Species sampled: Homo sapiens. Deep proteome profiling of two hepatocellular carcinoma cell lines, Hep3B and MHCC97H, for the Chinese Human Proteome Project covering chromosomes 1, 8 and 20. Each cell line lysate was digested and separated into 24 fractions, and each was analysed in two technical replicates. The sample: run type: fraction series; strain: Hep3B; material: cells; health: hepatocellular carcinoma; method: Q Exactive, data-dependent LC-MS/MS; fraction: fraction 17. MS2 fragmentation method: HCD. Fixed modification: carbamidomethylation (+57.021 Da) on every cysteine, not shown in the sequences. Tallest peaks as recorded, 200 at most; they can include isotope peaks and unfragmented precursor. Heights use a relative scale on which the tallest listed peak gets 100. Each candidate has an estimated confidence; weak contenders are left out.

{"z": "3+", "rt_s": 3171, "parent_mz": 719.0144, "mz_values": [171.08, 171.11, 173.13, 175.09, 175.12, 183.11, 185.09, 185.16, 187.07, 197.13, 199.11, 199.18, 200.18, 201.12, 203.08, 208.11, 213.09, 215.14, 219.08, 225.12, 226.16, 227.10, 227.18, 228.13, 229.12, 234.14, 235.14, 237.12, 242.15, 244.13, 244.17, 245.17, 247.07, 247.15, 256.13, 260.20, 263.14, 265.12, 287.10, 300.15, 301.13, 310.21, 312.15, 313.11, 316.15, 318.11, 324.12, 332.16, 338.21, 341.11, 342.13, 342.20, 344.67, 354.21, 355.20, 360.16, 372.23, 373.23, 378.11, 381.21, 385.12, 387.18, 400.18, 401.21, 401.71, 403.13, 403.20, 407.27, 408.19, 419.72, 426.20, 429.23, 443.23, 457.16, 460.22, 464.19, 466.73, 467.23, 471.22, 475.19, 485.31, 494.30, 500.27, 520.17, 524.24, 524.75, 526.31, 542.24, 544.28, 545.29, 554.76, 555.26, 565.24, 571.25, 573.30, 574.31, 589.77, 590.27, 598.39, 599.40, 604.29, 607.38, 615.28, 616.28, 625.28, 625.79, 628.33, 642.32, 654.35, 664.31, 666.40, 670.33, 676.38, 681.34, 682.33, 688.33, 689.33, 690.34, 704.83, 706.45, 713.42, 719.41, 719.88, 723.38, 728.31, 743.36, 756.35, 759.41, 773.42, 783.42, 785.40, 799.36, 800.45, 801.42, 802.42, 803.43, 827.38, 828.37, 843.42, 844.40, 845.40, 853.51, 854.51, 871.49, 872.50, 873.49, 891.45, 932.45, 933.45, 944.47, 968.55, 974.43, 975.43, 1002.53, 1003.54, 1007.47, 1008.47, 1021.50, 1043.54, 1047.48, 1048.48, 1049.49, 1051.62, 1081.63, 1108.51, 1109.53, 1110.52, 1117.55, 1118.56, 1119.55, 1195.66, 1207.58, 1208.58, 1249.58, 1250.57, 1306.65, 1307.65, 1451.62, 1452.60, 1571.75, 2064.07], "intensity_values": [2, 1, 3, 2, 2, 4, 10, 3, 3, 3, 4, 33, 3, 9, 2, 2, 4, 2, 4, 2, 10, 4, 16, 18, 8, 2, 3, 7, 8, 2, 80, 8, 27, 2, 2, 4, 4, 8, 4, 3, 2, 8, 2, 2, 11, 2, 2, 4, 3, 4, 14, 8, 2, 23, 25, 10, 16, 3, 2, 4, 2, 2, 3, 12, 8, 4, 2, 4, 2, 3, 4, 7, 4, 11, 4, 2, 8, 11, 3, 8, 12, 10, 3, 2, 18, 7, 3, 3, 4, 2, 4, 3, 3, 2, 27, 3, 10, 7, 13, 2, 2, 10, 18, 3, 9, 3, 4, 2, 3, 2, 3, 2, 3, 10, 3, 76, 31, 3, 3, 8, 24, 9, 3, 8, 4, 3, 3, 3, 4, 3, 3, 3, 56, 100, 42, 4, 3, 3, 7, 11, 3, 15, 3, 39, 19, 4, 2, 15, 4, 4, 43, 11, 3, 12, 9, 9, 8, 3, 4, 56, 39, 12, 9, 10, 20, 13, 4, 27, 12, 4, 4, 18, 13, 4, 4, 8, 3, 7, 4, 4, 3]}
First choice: [Acetyl]-MFTAGIDLM[Oxidation]DMASDILQPK
P(correct): 70%
Next best: [Acetyl]-M[Oxidation]FTAGIDLMDMASDILQPK (20%)
The doubt is over which residue is modified.
Taxon: Homo sapiens
Peaks accounted for (first sequence): y2 = 244.17; y7 = 800.45; y8 = 871.49; y10 = 1117.55; y3-NH3 = 355.20; y6 = 713.42; y3-H2O = 354.21; y8 13C = 872.50; y3 = 372.23; y5 = 598.39; y4 = 485.31; y10 13C = 1118.56; y9 = 1002.53; int SDI = 316.15; y2-H2O = 226.16; y9 13C = 1003.54; int IDL = 342.20; int AGI = 242.15; y2 13C = 245.17; int SDIL = 429.23; y10 13C2 = 1119.55; y7-NH3 = 783.42; y3 13C = 373.23; y5 13C = 599.40; int DMA = 318.11